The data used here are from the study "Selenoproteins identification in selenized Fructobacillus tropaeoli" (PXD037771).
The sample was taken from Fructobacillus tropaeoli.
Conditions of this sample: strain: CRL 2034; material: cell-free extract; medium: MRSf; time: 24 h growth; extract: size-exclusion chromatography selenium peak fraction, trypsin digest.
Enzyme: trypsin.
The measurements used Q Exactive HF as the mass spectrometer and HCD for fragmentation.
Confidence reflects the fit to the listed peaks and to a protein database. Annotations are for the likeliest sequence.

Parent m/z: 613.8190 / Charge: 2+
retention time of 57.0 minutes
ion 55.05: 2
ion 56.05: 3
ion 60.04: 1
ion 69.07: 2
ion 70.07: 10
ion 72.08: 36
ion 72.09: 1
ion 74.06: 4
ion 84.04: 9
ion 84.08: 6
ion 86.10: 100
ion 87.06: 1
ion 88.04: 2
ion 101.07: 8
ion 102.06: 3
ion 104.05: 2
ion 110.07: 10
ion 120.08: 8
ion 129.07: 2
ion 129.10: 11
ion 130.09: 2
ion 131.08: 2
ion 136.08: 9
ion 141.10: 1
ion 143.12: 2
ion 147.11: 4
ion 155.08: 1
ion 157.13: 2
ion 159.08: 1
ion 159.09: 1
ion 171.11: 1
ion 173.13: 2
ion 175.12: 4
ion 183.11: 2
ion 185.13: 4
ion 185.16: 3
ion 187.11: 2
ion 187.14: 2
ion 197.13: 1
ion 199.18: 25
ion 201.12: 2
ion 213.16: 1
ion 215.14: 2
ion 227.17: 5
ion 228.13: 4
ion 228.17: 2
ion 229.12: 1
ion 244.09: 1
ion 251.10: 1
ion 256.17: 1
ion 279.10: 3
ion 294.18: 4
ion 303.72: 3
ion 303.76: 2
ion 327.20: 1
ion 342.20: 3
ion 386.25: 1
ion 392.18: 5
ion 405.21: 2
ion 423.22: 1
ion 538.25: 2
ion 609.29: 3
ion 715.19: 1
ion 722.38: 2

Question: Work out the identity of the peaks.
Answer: y1 = 147.11, y2 = 294.18, y3 = 423.22, y4 = 538.25, y5 = 609.29, y6 = 722.38, b2 = 227.17, b3 = 342.20, y1-H2O = 129.10, y1-NH3 = 130.09, y3-H2O = 405.21, a2 = 199.18, internal LA-CO = 157.13, internal LA = 185.13, internal ID-CO = 201.12, internal ID = 229.12, internal DY-CO = 251.10, internal DY = 279.10, internal IDY = 392.18, immonium E-H2O = 84.04, immonium K-NH3 = 84.08, immonium L/I = 86.10, immonium D = 88.04, immonium E = 102.06, immonium F = 120.08, immonium Y = 136.08

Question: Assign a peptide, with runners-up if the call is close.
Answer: {"IIDYLADEFK": "99%"}

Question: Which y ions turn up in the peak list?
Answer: y1, y2, y3, y4, y5 and y6.